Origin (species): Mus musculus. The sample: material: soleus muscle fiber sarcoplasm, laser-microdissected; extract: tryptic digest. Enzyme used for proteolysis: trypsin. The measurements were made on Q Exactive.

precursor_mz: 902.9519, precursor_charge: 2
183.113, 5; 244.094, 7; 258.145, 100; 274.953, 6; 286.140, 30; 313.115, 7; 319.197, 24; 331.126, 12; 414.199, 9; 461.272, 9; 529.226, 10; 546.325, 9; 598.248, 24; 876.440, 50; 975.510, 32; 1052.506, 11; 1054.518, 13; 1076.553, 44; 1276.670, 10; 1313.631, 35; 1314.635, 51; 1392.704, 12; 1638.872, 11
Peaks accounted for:
- 319.197: y3
- 546.325: y5
- 876.440: y8
- 975.510: y9
- 1076.553: y10
- 1276.670: y12
- 286.140: b2
- 414.199: b3
- 529.226: b4
- 598.248: b5-H2O
- 258.145: a2
- 244.094: QD internal
- 313.115: QDS-H2O internal
- 331.126: QDS internal
Shortlist:
  [+57.0215]-DIQDSLTVSNEVQTAK - 70%
  something unlisted - 30%
Precursor neutral mass: 1803.889 Da